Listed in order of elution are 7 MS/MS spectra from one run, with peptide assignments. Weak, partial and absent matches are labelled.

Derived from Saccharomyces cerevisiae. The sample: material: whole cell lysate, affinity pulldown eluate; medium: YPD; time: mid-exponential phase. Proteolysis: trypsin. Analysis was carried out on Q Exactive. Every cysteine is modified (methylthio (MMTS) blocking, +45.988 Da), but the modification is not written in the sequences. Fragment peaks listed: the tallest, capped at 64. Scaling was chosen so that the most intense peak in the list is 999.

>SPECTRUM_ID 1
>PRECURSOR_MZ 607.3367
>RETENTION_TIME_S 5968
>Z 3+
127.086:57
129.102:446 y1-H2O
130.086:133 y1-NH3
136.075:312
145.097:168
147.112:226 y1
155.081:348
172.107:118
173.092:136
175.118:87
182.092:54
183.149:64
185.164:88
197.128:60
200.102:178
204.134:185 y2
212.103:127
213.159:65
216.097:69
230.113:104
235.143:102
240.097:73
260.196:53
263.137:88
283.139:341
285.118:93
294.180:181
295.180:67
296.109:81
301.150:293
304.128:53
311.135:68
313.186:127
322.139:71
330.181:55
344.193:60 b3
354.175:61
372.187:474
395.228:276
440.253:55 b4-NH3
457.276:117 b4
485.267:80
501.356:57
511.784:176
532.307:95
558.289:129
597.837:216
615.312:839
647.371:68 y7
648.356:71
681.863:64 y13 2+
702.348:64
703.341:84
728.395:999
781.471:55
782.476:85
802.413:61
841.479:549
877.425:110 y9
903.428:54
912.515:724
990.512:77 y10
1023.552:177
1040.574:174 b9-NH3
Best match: KSQIPFKIDDSGVSIGK with an M+1 precursor
Conf.: probable
Modifications: none; Theoretical neutral mass: 1817.9887 Da; Matched intensity: 16%

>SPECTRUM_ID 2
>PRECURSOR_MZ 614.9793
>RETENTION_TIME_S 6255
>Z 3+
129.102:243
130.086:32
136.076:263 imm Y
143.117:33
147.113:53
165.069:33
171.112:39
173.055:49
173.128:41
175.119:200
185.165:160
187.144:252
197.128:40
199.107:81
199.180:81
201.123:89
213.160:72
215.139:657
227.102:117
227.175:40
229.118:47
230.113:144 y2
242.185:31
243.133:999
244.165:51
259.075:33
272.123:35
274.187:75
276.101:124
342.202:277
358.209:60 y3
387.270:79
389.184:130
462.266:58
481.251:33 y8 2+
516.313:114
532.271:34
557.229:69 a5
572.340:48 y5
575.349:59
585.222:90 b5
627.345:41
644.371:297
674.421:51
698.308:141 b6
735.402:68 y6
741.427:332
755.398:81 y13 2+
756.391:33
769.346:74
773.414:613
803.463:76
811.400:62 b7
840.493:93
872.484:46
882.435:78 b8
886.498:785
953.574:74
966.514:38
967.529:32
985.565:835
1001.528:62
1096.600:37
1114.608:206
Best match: ICANHIIAPEYTLKPN
Conf.: probable
Modifications: only the fixed ones; Theoretical neutral mass: 1841.9168 Da; Matched intensity: 12%

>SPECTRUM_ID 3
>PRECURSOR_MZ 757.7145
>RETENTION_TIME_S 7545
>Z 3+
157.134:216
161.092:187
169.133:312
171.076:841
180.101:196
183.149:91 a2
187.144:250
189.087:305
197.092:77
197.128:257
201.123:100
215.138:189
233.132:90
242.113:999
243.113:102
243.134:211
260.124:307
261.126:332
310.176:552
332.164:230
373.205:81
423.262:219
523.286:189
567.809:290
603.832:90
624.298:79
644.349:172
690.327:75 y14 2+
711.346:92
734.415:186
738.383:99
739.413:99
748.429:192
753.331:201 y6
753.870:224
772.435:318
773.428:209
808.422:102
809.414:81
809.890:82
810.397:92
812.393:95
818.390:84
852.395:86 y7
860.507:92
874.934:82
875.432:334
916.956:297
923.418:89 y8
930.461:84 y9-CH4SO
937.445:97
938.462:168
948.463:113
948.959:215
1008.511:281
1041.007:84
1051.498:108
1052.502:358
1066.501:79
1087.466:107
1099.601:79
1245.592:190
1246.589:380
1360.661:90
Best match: LPPVSSPAAATAAAAAAVTSEM(ox)NR with an M+1 precursor
Conf.: possible

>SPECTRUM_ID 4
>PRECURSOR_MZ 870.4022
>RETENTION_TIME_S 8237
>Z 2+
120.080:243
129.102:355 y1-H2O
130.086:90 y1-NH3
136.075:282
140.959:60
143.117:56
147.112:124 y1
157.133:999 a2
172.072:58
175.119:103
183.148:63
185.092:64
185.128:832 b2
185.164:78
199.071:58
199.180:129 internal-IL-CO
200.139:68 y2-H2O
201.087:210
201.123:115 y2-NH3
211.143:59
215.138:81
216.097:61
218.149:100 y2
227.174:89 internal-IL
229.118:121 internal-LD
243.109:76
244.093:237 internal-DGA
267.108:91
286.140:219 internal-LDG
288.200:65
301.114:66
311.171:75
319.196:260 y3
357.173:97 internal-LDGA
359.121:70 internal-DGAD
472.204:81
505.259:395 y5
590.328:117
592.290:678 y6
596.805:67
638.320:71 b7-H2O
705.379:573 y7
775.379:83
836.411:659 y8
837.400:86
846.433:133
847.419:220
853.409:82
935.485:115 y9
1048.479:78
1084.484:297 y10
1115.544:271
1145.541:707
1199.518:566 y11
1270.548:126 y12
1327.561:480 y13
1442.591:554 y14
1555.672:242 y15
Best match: AILDGADCVMLSGETAK
Conf.: confident
Modifications: only the fixed ones; Theoretical neutral mass: 1738.7940 Da; Matched intensity: 70%

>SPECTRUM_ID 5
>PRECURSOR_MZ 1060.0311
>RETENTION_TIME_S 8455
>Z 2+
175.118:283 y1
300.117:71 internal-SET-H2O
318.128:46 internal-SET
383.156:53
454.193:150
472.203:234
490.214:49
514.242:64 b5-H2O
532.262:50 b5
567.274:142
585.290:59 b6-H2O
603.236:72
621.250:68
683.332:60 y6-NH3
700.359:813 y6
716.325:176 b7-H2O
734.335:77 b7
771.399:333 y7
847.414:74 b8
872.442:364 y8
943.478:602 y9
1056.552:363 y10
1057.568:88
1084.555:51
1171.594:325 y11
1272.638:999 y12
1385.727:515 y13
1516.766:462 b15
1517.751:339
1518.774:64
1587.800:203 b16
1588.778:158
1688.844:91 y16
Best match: ISETTAMITDIATAPAEIDR
Conf.: confident
Modifications: none; Theoretical neutral mass: 2118.0515 Da; Matched intensity: 80%

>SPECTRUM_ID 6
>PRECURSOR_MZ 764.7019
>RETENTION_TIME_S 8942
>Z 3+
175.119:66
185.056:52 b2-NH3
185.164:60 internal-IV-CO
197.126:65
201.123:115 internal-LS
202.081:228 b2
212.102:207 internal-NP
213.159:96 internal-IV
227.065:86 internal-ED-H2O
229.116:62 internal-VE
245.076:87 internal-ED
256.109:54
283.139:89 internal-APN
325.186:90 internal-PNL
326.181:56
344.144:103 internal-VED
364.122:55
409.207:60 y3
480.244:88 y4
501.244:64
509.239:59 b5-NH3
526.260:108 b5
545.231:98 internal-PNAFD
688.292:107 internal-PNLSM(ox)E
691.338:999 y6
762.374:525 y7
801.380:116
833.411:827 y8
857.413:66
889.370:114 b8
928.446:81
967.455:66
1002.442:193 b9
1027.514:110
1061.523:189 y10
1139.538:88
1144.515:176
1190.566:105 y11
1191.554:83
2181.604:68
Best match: SNPNLSM(ox)EIVEDIAAPNAFDK with an M+1 precursor
Conf.: confident
Modifications: oxidation on M7; Theoretical neutral mass: 2290.0787 Da; Matched intensity: 80%

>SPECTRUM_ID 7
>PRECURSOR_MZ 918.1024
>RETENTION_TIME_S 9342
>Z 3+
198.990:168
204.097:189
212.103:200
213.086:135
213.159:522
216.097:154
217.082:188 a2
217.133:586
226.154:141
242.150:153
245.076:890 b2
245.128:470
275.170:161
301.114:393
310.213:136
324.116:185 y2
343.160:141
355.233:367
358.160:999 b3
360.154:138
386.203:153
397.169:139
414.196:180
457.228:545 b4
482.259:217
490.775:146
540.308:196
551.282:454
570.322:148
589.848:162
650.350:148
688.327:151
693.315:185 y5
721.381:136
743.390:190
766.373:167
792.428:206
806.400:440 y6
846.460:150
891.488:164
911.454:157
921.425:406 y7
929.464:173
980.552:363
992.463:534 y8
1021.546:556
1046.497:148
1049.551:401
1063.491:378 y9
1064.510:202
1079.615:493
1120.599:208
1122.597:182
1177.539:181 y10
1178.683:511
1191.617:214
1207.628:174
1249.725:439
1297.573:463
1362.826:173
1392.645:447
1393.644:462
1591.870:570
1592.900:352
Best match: DEIVLSGNSVEDVSQNAADLQQICR with an M+3 precursor
Conf.: confident
Modifications: only the fixed ones; Theoretical neutral mass: 2748.2695 Da; Matched intensity: 26%